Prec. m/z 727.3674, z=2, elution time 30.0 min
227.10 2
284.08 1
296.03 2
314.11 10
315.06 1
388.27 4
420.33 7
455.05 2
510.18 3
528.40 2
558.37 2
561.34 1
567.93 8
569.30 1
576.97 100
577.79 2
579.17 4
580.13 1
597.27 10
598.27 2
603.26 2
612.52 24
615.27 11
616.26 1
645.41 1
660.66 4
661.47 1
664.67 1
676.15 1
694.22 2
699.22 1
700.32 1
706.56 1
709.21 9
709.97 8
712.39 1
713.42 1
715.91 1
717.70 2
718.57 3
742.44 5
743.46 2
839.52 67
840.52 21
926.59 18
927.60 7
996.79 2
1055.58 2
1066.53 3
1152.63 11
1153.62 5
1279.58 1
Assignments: 388.27 -> y3 | 558.37 -> y5 | 645.41 -> y6 | 742.44 -> y7 | 839.52 -> y8 | 420.33 -> y8^2 | 926.59 -> y9 | 1055.58 -> y10 | 1152.63 -> y11 | 576.97 -> y11^2 | 612.52 -> y12^2 | 615.27 -> b6 | 712.39 -> b7 | 1066.53 -> b11 | 567.93 -> y11-H2O^2 | 510.18 -> b5-H2O | 597.27 -> b6-H2O | 718.57 -> parent-H2O^2 | 598.27 -> b6-H2O 13C | 616.26 -> b6 13C | 743.46 -> y7 13C | 840.52 -> y8 13C | 927.60 -> y9 13C | 1153.62 -> y11 13C
Top hit: ETAPESPPSGINVR
Assignment confidence: 99%
Runners-up: none in contention
Mods: none | Mass error: -0.4 ppm | Precursor neutral mass: 1452.720 Da

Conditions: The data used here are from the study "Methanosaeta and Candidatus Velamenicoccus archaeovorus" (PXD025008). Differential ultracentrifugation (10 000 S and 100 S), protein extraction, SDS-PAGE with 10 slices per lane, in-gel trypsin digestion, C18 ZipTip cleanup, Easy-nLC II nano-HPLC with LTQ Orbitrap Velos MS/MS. Sample conditions: run type: fraction series; organism: Methanosaeta and Candidatus Velamenicoccus archaeovorus (enrichment culture); material: cells; medium: methanogenic medium with limonene as carbon source; fraction: gel slice 02. Enzymatic digestion was performed using trypsin. Acquisition details: instrument LTQ Orbitrap Velos, fragmentation CID. Low-resolution MS/MS; allow 0.5 m/z on fragment masses.